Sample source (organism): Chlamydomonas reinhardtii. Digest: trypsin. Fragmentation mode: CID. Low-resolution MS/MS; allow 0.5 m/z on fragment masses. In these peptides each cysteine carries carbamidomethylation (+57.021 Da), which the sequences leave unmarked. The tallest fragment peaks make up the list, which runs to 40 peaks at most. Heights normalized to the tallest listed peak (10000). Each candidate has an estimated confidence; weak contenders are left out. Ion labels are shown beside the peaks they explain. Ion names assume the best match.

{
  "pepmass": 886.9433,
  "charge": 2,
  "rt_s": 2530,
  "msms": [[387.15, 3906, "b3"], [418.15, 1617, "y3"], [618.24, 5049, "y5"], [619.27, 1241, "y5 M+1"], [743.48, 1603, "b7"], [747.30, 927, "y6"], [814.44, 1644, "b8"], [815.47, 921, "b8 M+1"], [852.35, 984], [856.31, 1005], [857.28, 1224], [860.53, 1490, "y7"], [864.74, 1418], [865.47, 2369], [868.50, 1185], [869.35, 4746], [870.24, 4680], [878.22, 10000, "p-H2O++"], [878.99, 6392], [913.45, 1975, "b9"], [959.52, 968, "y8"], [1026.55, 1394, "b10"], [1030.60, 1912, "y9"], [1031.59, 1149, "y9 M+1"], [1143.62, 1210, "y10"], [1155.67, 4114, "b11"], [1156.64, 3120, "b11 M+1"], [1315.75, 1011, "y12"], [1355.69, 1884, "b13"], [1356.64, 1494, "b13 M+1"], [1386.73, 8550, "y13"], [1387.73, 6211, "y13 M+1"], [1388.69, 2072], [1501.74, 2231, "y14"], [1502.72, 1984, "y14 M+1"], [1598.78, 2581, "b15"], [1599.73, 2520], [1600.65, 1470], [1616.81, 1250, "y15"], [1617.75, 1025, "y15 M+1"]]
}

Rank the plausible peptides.
RDDATAIAVLEAENER (near certain)

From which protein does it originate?
Uncharacterized protein (CHLRE_02g092451v5, A0A2K3E184), residues 70 to 85.